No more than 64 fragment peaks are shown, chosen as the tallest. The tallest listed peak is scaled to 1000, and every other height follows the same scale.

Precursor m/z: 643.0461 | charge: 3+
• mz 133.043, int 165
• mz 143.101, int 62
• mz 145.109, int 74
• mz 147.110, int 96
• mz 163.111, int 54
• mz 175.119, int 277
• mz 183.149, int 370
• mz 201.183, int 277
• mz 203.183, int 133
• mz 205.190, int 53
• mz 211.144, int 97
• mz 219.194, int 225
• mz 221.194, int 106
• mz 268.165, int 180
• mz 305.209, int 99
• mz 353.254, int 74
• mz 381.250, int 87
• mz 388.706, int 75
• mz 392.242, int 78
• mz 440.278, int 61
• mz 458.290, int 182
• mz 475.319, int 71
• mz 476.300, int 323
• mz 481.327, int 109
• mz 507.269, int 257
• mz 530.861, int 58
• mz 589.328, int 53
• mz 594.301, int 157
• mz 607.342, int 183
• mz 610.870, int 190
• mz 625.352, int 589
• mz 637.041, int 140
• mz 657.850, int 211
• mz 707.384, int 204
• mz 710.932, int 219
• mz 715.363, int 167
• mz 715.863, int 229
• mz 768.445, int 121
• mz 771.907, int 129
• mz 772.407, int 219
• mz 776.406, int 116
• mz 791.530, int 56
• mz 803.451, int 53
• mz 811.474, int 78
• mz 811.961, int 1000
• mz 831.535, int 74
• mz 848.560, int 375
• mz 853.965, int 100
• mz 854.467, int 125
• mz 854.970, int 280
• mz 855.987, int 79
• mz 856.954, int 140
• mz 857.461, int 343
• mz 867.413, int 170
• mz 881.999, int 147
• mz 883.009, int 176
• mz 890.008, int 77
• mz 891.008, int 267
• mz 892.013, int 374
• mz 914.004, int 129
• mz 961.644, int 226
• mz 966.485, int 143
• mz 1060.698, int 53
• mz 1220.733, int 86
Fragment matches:
848.560 → y5
175.119 → y1
507.269 → b2
961.644 → y6
710.932 → y10^2
707.384 → b4
610.870 → y8^2
867.413 → b5
133.043 → C(cam) immonium
594.301 → b3
966.485 → b6
637.041 → prec-18^3
768.445 → y11^2
481.327 → y6^2
305.209 → tag ion
1220.733 → y8
392.242 → b1
831.535 → y5-17
530.861 → y7^2
791.530 → y4
1060.698 → y7
Peptide call: (+304.21)-SDSIC(+57.02)VLGALK(+304.21)R
Confidence: 99%
Modified residues: an iTRAQ 8-plex tag on the N-terminus, carbamidomethylation on C5 and an iTRAQ 8-plex tag on K11; Chemical formula: C69[13C]14H147N23[15N]2O24S; Theoretical neutral mass: 1926.1182 Da; Error: -0.9 ppm; Explained intensity: 29%; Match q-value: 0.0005; Protein: Uncharacterized protein (PTTT1_LOCUS10395, A0A8J9S234); Location: 19-30; Neutral mass: 1926.116 Da; Order not fixed by the main ion series: A9-K11

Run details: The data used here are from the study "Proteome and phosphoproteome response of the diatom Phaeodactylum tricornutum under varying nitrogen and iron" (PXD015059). Species: Phaeodactylum tricornutum. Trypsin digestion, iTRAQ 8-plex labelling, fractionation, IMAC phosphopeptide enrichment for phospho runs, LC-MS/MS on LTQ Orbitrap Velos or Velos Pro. Proteins were digested with trypsin. Source instrument: LTQ Orbitrap Velos.